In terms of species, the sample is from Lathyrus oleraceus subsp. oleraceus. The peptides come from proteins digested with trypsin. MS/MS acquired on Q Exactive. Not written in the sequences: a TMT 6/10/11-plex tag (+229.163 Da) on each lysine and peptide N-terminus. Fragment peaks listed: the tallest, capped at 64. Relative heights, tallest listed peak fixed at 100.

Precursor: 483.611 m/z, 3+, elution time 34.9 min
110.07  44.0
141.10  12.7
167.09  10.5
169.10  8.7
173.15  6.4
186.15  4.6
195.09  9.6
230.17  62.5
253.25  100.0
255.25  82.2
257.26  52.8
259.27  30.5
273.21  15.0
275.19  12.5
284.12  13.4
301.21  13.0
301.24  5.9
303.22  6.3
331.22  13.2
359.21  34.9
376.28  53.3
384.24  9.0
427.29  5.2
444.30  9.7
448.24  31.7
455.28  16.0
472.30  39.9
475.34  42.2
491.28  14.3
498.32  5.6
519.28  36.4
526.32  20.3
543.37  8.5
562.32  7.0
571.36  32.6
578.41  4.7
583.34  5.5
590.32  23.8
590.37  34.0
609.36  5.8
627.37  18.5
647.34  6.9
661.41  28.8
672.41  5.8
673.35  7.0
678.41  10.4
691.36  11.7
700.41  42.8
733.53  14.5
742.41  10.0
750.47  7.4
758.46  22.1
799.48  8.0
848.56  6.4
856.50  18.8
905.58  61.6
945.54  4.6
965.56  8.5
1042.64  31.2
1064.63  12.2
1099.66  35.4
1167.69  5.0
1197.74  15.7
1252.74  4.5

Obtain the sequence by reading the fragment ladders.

The precursor at m/z 483.611 with charge 3+ has a neutral mass of 1447.811 Da.

Start at 19.018 (water plus a proton) and follow the y series from the C-terminus:
y1 376.28: +357.26 = K(+229.16)
y2 475.34: +99.06 = V
y3 590.37: +115.03 = D
y4 661.41: +71.04 = A
y5 758.46: +97.05 = P
Delta mass, final y ion to intact peptide (MH+): 690.36 = an open gap

In the b series, reading runs from the N-terminus and begins at a proton (1.007):
b1 301.21: +300.20 = A with the terminal +229.16
b2 448.24: +147.03 = M(+15.99)
b3 519.28: +71.04 = A
b4 590.32: +71.04 = A
b5 691.36: +101.04 = T

The peptide assignment is AM[+15.9949]AATPADVK, for which the calculated mass is 1447.811 Da.

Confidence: high, 99%
Peak identities:
  230.17 cleaved tag
  376.28 y1
  475.34 y2
  519.28 b3
  590.37 y3
  448.24 b2
  661.41 y4
  590.32 b4
  758.46 y5
  526.32 b4-CH4SO
  627.37 b5-CH4SO
  455.28 b3-CH4SO
  273.21 a1
  491.28 a3
  284.12 internal PAD
  301.21 b1
  691.36 b5
  384.24 b2-CH4SO
  673.35 b5-H2O
  562.32 a4